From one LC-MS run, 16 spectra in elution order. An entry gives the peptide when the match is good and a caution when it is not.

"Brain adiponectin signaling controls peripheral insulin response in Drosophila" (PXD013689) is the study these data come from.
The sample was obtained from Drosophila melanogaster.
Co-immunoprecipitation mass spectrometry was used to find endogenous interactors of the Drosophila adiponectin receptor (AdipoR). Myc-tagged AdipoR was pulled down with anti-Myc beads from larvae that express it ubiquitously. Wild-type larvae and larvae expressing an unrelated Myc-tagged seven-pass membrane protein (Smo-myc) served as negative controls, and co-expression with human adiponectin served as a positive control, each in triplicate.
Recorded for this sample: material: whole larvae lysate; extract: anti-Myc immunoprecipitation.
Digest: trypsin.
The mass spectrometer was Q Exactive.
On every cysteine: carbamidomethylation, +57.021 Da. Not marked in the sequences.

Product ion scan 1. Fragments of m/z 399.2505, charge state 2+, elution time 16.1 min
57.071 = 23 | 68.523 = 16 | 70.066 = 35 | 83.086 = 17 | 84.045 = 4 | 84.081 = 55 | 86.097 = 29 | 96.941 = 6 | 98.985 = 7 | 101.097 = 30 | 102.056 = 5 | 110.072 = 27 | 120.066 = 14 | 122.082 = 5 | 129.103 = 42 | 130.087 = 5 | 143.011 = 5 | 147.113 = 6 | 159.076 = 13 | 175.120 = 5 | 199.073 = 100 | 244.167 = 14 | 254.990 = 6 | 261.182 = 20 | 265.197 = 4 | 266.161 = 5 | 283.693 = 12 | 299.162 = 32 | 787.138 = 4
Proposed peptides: no confident match

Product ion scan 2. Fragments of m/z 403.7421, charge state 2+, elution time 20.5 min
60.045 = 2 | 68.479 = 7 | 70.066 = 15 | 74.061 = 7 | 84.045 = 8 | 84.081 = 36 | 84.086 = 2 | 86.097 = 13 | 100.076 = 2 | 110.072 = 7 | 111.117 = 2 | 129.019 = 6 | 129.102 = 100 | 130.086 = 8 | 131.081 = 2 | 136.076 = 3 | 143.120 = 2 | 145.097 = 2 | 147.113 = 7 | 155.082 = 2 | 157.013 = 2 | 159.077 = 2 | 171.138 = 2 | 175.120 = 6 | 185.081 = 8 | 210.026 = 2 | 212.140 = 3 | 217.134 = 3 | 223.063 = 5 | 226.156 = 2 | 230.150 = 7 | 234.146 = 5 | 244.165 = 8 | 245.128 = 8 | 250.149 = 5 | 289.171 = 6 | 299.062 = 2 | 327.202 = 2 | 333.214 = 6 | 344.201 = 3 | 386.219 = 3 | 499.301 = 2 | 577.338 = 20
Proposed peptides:
1) TKPFVSK [70%]
Fragment assignments: y(1) at 147.113; y(2) at 234.146; y(3) at 333.214; y(5) at 577.338; y(5)(2+) at 289.171; b(2) at 230.150; b(3) at 327.202; y(1)-H2O at 129.102; y(1)-NH3 at 130.086; b(2)-H2O at 212.140; a(1) at 74.061; int(PFV) at 344.201; Imm-S at 60.045; Imm-P at 70.066; Imm-K-NH3 at 84.081

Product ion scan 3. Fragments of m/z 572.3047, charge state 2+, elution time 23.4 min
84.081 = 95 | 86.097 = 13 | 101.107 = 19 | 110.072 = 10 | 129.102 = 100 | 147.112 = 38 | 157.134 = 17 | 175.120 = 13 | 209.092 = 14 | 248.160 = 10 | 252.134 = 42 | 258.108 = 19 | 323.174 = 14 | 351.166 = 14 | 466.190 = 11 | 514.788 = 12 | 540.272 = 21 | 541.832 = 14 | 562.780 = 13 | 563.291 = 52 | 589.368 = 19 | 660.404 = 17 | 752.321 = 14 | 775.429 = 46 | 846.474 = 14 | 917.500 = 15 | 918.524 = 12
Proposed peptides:
1) EPAADASGAVKK [99%]
Error: +1.5 ppm
Fragment assignments: y(1) at 147.112; y(6) at 589.368; y(7) at 660.404; y(8) at 775.429; y(9) at 846.474; y(10) at 917.500; y(1)-H2O at 129.102; b(2)-H2O at 209.092; b(4)-H2O at 351.166; b(5)-H2O at 466.190; b(9)-H2O at 752.321; parent-H2O(2+) at 563.291; int(AAD) at 258.108; Imm-K-NH3 at 84.081; Imm-K at 101.107

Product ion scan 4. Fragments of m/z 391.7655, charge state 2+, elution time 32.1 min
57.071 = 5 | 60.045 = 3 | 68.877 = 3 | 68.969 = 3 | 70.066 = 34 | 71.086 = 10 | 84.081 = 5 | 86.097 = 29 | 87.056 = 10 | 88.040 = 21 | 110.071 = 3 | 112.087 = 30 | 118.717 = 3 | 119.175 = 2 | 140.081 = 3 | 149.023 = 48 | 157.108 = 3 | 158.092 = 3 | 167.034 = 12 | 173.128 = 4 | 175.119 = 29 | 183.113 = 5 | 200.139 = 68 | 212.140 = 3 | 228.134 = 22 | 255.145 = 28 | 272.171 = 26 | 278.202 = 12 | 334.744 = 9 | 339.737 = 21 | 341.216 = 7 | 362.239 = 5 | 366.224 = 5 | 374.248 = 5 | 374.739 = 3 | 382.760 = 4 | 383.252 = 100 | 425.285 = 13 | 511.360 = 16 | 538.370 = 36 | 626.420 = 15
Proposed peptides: no peptide assigned

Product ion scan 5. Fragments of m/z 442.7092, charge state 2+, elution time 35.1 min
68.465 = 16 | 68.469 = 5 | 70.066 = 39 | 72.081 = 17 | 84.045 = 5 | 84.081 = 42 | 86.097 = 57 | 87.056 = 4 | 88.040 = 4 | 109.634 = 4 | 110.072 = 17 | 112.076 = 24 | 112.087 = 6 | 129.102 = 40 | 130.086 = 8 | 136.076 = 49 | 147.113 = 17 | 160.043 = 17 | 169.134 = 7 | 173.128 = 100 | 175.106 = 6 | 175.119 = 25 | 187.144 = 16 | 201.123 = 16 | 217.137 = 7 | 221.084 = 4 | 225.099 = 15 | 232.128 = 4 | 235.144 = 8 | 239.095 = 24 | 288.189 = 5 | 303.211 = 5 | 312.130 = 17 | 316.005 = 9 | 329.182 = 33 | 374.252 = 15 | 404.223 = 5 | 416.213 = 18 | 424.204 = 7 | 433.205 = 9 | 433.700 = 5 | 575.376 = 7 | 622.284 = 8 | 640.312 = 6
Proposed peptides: unassigned

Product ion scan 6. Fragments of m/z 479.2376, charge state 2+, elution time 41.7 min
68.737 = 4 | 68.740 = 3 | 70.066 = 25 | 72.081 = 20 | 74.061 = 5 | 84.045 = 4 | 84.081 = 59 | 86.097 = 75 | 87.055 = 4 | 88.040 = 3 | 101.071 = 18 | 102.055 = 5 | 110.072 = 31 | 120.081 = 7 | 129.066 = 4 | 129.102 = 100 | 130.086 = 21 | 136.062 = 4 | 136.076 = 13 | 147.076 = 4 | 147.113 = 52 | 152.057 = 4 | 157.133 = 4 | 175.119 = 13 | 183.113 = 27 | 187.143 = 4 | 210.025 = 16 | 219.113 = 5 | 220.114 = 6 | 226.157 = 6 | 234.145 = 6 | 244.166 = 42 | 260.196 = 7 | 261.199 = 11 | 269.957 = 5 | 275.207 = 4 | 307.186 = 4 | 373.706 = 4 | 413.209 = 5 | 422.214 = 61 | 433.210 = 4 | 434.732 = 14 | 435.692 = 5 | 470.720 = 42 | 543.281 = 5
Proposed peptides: unassigned

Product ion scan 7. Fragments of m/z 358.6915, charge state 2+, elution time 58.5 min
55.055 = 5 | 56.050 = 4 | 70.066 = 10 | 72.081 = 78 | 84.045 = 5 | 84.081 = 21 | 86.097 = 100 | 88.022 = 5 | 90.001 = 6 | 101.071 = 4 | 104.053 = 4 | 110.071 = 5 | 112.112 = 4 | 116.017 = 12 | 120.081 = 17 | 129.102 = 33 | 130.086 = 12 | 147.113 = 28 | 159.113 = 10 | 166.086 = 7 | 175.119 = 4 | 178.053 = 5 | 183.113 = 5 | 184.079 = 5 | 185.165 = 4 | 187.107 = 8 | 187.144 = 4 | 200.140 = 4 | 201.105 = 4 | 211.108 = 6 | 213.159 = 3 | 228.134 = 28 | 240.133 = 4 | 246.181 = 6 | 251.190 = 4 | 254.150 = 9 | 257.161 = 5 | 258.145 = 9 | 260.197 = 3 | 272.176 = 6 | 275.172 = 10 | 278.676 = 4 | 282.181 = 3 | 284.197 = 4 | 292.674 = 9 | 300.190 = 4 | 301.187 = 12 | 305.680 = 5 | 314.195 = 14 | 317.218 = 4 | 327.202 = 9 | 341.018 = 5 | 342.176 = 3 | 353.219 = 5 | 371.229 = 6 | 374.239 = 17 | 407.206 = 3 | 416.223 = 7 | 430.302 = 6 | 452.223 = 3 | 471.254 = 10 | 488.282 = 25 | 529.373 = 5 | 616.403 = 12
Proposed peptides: no confident match

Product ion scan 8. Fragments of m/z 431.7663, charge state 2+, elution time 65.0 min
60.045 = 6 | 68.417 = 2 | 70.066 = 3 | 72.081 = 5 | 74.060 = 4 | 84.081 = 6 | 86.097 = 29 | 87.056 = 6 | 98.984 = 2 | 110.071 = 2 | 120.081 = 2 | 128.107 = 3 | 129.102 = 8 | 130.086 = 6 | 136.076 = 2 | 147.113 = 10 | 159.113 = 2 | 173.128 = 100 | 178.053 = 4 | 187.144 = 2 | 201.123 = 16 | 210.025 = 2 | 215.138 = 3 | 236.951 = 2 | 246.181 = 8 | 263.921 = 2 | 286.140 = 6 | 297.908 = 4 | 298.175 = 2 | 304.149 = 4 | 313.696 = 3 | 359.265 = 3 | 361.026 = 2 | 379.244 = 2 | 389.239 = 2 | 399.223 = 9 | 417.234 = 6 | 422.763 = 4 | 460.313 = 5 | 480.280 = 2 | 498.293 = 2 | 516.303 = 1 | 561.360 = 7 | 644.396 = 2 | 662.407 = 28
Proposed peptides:
1) ISTTVTIK [75%]
Fragment assignments: y(1) at 147.113; y(4) at 460.313; y(5) at 561.360; y(6) at 662.407; b(2) at 201.123; y(1)-H2O at 129.102; y(1)-NH3 at 130.086; y(6)-H2O at 644.396; a(2) at 173.128; parent-H2O(2+) at 422.763; int(TI-CO) at 187.144; int(TI) at 215.138; Imm-S at 60.045; Imm-V at 72.081; Imm-T at 74.060; Imm-K-NH3 at 84.081; Imm-L/I at 86.097

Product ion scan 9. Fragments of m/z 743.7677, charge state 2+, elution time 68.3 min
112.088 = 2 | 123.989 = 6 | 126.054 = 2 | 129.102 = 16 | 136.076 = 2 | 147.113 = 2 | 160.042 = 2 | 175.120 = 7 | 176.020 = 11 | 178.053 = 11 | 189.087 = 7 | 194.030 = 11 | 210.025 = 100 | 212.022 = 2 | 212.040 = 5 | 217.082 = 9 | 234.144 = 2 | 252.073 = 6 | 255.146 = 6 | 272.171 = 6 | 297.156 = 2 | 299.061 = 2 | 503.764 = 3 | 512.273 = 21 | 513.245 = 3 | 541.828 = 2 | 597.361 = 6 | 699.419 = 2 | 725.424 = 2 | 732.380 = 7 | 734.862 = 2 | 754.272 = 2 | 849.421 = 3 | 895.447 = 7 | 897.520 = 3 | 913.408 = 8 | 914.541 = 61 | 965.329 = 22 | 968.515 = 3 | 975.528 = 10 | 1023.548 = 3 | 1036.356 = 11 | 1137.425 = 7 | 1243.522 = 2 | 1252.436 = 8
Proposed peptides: unassigned

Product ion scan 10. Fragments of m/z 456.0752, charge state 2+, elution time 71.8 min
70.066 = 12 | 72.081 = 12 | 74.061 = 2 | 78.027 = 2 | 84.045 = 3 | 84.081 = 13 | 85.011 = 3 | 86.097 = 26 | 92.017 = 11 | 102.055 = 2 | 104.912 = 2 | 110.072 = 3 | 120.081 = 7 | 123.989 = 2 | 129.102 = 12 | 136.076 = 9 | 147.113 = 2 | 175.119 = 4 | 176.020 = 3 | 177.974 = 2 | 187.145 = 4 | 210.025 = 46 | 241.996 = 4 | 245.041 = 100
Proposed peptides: unidentified

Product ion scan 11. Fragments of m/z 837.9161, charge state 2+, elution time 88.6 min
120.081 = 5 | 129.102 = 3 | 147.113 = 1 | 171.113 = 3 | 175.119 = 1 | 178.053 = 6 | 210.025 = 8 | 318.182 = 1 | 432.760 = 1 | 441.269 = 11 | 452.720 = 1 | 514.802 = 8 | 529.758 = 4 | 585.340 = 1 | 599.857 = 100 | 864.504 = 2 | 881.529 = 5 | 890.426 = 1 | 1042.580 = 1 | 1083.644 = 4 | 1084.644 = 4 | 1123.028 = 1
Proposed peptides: no reliable match

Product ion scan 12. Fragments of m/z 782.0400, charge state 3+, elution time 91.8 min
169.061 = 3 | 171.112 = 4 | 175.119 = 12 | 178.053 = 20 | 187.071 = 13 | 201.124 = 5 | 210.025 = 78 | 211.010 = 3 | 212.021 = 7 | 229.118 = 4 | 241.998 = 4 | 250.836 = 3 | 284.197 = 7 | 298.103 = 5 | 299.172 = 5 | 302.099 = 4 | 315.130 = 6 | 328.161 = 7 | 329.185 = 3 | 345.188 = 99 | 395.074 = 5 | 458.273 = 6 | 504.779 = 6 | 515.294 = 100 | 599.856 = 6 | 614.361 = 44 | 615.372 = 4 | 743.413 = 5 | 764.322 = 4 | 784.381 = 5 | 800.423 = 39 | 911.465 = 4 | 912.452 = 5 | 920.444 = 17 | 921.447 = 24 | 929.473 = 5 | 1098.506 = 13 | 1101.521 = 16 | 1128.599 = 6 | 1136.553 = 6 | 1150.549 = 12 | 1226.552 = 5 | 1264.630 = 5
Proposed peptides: not identified

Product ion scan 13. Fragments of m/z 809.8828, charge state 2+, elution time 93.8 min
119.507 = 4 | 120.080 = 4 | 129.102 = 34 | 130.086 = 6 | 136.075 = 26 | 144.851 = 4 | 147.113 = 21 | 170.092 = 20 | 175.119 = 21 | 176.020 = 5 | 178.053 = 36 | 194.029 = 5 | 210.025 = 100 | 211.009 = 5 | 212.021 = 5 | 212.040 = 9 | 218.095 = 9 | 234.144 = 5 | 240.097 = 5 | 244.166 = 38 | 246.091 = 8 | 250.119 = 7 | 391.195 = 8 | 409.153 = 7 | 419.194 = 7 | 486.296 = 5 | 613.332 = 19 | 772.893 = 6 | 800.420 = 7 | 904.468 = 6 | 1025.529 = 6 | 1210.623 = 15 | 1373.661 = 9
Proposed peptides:
1) NMYTYTHTSYLPK [85%]
Error: +0.8 ppm; Organism: Drosophila melanogaster
Fragment assignments: y(1) at 147.113; y(2) at 244.166; y(11) at 1373.661; b(2) at 246.091; b(3) at 409.153; y(1)-H2O at 129.102; y(1)-NH3 at 130.086; a(2) at 218.095; Imm-Y at 136.075

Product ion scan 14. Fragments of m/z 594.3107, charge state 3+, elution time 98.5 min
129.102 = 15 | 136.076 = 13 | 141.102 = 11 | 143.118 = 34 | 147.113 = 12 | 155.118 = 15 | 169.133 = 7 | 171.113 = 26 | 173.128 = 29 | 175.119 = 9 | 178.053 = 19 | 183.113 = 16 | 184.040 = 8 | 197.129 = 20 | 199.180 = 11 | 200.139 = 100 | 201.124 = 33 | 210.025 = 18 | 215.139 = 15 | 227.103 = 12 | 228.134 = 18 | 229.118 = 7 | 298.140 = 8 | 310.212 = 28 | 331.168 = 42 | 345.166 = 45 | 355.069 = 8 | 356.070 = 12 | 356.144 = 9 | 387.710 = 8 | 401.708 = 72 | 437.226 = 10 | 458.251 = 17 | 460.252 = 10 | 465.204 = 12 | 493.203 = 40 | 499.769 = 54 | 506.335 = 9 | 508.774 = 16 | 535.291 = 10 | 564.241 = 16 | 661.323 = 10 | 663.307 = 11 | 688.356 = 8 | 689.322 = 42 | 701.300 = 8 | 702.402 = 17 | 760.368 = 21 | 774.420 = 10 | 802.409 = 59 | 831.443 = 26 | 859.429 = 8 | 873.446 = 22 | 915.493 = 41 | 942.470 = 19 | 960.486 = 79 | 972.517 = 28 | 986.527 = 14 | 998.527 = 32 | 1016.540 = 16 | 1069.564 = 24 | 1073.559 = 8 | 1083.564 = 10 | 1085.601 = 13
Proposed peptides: unknown

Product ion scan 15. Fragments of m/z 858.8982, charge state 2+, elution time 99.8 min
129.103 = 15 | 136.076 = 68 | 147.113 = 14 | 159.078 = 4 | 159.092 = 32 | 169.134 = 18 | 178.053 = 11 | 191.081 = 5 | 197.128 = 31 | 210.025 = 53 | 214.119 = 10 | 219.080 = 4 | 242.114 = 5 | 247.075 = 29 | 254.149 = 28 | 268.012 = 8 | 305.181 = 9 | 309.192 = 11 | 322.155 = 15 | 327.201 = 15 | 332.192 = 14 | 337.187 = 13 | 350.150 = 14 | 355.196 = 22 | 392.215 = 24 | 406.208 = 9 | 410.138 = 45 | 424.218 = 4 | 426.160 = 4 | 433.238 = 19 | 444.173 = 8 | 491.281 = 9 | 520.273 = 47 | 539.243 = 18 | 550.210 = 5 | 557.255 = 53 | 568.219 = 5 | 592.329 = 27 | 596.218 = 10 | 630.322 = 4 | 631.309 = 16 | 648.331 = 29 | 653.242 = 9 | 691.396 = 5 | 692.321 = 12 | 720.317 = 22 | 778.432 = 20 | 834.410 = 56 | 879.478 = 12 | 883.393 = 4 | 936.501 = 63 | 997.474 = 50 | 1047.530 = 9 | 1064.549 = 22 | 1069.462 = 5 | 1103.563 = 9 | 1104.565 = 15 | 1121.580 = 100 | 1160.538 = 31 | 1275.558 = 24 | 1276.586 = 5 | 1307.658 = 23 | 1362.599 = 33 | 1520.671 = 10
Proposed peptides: no reliable match

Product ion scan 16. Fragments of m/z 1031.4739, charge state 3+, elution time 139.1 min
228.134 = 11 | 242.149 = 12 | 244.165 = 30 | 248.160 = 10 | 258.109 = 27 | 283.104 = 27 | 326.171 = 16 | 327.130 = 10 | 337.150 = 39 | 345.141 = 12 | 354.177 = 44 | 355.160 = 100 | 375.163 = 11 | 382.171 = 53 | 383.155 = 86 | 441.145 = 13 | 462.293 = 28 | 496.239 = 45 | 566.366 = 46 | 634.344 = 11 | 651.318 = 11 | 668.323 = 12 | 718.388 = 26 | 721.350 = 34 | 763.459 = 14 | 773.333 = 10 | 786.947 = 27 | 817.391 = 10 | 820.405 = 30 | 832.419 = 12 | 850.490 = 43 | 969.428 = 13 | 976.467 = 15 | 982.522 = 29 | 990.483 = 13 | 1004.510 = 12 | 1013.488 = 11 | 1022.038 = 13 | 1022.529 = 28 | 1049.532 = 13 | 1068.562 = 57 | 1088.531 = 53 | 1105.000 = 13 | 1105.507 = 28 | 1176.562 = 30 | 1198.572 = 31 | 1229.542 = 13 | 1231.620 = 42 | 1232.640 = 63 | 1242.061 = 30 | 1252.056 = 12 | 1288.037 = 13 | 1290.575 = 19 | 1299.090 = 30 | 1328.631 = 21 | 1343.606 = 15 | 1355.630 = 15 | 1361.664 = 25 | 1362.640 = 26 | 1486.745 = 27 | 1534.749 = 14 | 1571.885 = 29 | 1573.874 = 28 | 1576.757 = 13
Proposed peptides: no peptide assigned